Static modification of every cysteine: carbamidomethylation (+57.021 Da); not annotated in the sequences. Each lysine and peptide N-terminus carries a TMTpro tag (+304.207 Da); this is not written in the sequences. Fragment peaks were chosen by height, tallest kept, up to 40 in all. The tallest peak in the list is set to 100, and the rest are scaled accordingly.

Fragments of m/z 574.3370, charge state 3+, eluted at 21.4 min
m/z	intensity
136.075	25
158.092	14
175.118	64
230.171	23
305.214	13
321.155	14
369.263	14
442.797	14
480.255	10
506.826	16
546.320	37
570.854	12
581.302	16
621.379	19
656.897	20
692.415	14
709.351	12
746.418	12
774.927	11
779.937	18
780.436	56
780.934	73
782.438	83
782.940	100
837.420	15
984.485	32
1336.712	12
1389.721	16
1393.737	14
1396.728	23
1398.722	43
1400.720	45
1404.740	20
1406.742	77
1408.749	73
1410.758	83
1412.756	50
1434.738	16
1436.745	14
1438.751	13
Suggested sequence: KFQQTAAYR (high, 99%)
Error: -1.5 ppm; Intensity explained: 25%; Cleavages seen: 8 of 8; Observed mass: 1719.989 Da; Residues the ladder does not order: none
Fragment ions: 175.12 y_1 | 480.26 y_4 | 581.30 y_5 | 837.42 y_7 | 984.49 y_8 | 369.26 b_1++ | 442.80 b_2++ | 506.83 b_3++ | 570.85 b_4++ | 621.38 b_5++ | 656.90 b_6++ | 692.42 b_7++ | 158.09 y_1-NH3 | 321.16 y_2-NH3 | 136.08 immonium Y | 305.21 whole tag

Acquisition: The sample comes from Homo sapiens. For digestion, trypsin was used. Fragmentation: HCD.